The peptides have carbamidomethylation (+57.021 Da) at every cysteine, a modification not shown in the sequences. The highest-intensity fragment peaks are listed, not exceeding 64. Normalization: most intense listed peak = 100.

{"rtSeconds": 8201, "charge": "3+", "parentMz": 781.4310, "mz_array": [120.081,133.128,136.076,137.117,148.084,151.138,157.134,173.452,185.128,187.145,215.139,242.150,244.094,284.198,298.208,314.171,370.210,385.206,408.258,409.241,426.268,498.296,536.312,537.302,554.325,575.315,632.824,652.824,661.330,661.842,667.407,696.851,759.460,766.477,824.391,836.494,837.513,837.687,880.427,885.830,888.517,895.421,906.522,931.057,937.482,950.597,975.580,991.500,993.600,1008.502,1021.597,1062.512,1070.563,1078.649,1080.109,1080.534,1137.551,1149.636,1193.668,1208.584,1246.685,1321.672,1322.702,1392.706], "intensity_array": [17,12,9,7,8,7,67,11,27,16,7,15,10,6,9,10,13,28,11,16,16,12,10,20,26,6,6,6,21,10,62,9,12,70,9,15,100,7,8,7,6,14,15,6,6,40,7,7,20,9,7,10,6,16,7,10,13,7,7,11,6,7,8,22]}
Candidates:
  AIEALK[+4.0251]EFNEDGALAVLQQFK[+4.0251] [confident]
Mods: a SILAC label on K6 and a SILAC label on K21
Elemental formula: C106H160[2H]8N26O33
Calculated mass: 2341.2769 Da
Error: -2.5 ppm
Intensity explained: 74%
Bonds covered: 18 of 20
Species: Homo sapiens
Neutral mass: 2341.271 Da
Residues the ladder does not order: A1-I2, K6-E7
Annotated peaks: 120.081: Imm-F, 133.128: y1-H2O, 151.138: y1, 157.134: a2, 185.128: b2, 242.150: internal LQ, 244.094: internal NE, 284.198: internal LAV, 298.208: y2, 314.171: b3, 370.210: internal LQQ, 385.206: b4, 409.241: y3-NH3, 426.268: y3, 498.296: b5, 536.312: y4-H2O, 537.302: y4-NH3, 554.325: y4, 575.315: b10^2+, 632.824: b11^2+, 652.824: b12-NH3^2+, 661.330: b12^2+, 667.407: y5, 696.851: b13^2+, 759.460: b7, 766.477: y6, 837.513: y7, 888.517: b8-H2O, 906.522: b8, 950.597: y8, 1070.563: y19-H2O^2+, 1078.649: y10, 1193.668: y11, 1321.672: b12, 1322.702: y12, 1392.706: b13

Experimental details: This sample is of Homo sapiens origin. Experimental condition: strain: HEK293T; material: cells; extract: FLAG pull-down of PP7-tagged RNA. Peptides were generated by digestion with trypsin. The mass spectrometer used was Orbitrap Fusion, with HCD as the fragmentation method.